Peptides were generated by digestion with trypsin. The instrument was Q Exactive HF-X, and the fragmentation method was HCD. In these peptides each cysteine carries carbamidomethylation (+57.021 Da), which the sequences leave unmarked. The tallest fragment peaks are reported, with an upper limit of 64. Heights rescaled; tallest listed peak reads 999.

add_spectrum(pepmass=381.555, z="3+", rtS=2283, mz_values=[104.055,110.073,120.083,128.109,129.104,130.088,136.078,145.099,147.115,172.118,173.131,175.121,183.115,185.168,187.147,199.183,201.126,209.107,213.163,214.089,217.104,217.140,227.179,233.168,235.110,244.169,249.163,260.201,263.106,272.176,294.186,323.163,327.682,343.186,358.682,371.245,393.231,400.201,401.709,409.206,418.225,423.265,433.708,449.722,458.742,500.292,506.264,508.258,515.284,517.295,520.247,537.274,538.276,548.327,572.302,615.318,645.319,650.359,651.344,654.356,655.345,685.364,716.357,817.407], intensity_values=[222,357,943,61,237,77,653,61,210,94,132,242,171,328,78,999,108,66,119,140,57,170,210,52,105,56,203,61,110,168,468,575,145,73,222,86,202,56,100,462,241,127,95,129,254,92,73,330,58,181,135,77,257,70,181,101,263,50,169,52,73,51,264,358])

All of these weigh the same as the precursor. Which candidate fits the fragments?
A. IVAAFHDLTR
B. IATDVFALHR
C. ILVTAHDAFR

C: ILVTAHDAFR.

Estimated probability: 99%
Marked peaks: 110.073 is imm H | 120.083 is imm F | 173.131 is internal-VT-CO | 175.121 is y1 | 183.115 is internal-VT-H2O | 185.168 is internal-LV-CO | 199.183 is a2 | 201.126 is internal-VT | 209.107 is internal-AH | 213.163 is internal-LV | 227.179 is b2 | 323.163 is y5(2+) | 358.682 is y6(2+) | 393.231 is y3 | 400.201 is y7-H2O(2+) | 409.206 is y7(2+) | 458.742 is y8(2+) | 508.258 is y4 | 515.284 is y9(2+) | 645.319 is y5 | 716.357 is y6 | 817.407 is y7